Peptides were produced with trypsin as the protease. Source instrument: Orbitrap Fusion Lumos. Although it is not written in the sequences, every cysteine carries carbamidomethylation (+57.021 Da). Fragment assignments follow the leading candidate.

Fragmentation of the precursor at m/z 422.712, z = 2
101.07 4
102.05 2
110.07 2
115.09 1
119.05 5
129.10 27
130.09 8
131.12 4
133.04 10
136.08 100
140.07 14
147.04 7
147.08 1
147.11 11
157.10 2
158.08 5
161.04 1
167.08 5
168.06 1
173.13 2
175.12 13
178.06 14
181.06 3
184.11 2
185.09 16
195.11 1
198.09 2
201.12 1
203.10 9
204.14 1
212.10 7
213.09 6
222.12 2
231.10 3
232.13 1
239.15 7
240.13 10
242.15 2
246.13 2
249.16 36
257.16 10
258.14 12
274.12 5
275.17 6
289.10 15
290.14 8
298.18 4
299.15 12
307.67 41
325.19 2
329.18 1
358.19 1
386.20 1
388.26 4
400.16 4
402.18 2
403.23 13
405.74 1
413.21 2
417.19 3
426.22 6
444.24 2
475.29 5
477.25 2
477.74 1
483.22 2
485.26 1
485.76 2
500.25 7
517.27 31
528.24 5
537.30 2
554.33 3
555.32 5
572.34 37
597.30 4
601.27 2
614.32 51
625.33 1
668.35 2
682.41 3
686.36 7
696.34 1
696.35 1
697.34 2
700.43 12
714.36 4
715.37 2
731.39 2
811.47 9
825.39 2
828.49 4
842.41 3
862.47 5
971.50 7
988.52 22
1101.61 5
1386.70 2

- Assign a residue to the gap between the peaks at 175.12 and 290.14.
  A gap of 115.02 fits aspartate (D), residue mass 115.03.

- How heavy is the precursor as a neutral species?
  Neutral mass = 2 × (m/z − 1.00728) = 843.409 Da.

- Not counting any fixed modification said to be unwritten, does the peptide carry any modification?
  No modification to report.

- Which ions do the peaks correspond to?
  175.12: y1+
290.14: y2+
403.23: y3+
517.27: y4+
614.32: y5+
307.67: y5++
715.37: y6+
358.19: y6++
231.10: b2+
386.20: y3-NH3+
500.25: y4-NH3+
597.30: y5-NH3+
299.15: y5-NH3++
213.09: b2-H2O+
102.05: a1+
203.10: a2+
325.19: internal PNL

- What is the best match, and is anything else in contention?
  ETPNLDR
Confidence: confident

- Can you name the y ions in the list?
  y1, y2, y3, y4, y5 and y6.